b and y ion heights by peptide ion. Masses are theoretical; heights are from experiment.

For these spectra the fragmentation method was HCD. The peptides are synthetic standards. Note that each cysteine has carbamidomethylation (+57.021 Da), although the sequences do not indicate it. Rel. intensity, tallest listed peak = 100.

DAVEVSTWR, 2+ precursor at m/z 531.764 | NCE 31
175.119 11 y1
187.071 48 b2
286.140 25 b3
361.198 5 y2
415.182 15 b4
462.246 8 y3
514.251 1 b5
549.278 62 y4
648.346 77 y5
777.389 100 y6
876.457 21 y7

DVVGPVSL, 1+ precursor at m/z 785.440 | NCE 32
215.103 49 b2
219.134 31 y2
314.171 14 b3
318.202 12 y3
371.193 26 b4
415.255 100 y4
468.245 22 b5
472.277 91 y5
567.314 19 b6
571.345 26 y6

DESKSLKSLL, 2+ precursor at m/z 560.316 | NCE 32
132.102 39 y1
245.077 100 b2
245.186 43 y2
332.109 18 b3
332.218 6 y3
394.711 8 b7^2
394.766 8 y7^2
438.227 43 b8^2
438.282 70 y8^2
460.204 13 b4
460.313 38 y4
494.769 64 b9^2
502.803 22 y9^2
547.236 29 b5
573.397 20 y5
660.320 44 b6
660.429 79 y6
788.415 31 b7
788.524 24 y7
875.556 38 y8
988.531 10 b9

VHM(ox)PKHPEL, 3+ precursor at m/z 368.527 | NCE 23
132.102 59 y1
237.135 49 b2
261.145 5 y2
358.197 71 y3
373.692 71 b6^2
384.170 23 b3
422.218 17 b7^2
434.223 12 y7^2
486.740 100 b8^2
495.256 7 y4
502.753 93 y8^2
609.318 13 b5
720.404 9 y6

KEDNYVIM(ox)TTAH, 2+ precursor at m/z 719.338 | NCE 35
156.077 100 y1
227.114 30 y2
258.145 6 b2
328.162 11 y3
373.172 13 b3
375.177 1 b6^2
429.209 11 y4
487.215 2 b4
576.245 9 y5
650.278 5 b5
689.329 8 y6
749.346 8 b6
788.397 4 y7
862.430 6 b7
951.460 2 y8

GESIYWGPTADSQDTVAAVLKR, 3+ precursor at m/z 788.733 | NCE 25
175.119 2 y1
187.071 3 b2
274.103 8 b3
387.187 4 b4
416.298 3 y3
515.366 2 y4
550.251 4 b5
586.404 2 y5
651.854 2 y12^2
657.441 4 y6
687.373 2 y13^2
736.330 4 b6
737.897 2 y14^2
756.509 2 y7
786.423 38 y15^2
793.352 2 b7
814.934 100 y16^2
857.557 3 y8
907.973 67 y17^2
972.584 2 y9
989.505 47 y18^2
1046.047 3 y19^2
1089.563 4 y20^2
1100.642 1 y10
1187.674 4 y11
1302.701 3 y12

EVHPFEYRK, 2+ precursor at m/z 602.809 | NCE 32
147.113 3 y1
366.177 38 b3
420.224 11 y6^2
466.277 10 y3
488.754 24 y7^2
529.756 7 b8^2
538.288 2 y8^2
595.320 4 y4
739.341 1 b6
742.388 8 y5
839.441 100 y6
976.500 4 y7

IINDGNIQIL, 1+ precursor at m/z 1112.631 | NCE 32
132.102 12 y1
227.175 20 b2
341.218 21 b3
456.245 28 b4
513.267 22 b5
627.310 100 b6
740.394 87 b7
868.452 33 b8
981.536 9 b9

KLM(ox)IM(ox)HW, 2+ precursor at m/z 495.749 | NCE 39
205.097 34 y1
242.186 11 b2
342.156 100 y2
389.222 15 b3
393.704 3 b6^2
489.191 15 y3
502.306 23 b4
602.276 6 y4
649.341 8 b5
749.311 6 y5
786.400 6 b6
862.395 6 y6

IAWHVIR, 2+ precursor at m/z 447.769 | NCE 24
175.119 11 y1
185.128 26 b2
262.669 26 y4^2
288.203 13 y2
355.708 100 y5^2
371.208 4 b3
387.271 27 y3
391.227 74 y6^2
508.267 5 b4
524.330 60 y4
607.335 5 b5
710.410 61 y5
720.419 2 b6
781.447 26 y6

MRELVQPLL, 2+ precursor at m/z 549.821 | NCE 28
132.102 3 y1
245.186 4 y2
315.176 2 b5^2
342.239 27 y3
379.205 26 b6^2
427.731 25 b7^2
484.273 2 b8^2
530.276 3 b4
629.344 16 b5
757.403 100 b6
967.539 6 b8